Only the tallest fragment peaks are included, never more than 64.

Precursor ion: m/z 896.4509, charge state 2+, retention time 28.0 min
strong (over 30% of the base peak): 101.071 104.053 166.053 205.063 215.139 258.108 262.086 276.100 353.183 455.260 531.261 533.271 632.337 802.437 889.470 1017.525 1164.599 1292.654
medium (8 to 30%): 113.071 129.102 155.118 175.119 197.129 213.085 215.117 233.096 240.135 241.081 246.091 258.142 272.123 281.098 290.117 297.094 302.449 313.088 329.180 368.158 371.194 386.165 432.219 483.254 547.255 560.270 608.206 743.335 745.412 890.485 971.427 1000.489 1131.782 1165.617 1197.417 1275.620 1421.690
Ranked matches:
1. EIQEQFQSGLVTAGER 0.95
Modified residues: none
Calculated monoisotopic mass: 1790.8799 Da
Explained intensity: 50%
Bonds covered: 11 of 15
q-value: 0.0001
Source protein: DNA-directed RNA polymerase subunit beta' (rpoC, A0A191W0Z3)
Annotated peaks: 889.47: y9, 1164.60: y11, 1017.53: y10, 533.27: y5, 101.07: immonium Q, 353.18: b3-18, 258.11: internal AGE, 1292.65: y12, 215.14: a2, 632.34: y6, 802.44: y8, 1421.69: y13, 371.19: b3, 175.12: y1, 1275.62: y12-17, 240.14: internal SGL-18, 258.14: internal SGL, 329.18: internal VTAG, 386.17: internal QEQ, 745.41: y7, 1000.49: y10-17, 368.16: internal QEQ-18, 432.22: y4

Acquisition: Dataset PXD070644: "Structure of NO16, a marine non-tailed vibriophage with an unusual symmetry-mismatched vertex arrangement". Organisms in this study: Vibrio anguillarum and Elsinorevirus NO16. Sample conditions: material: SDS-PAGE gel band (60 kDa) of purified phage preparation; extract: in-gel trypsin digestion. Enzyme: trypsin. Acquired on Orbitrap Exploris 240 with HCD.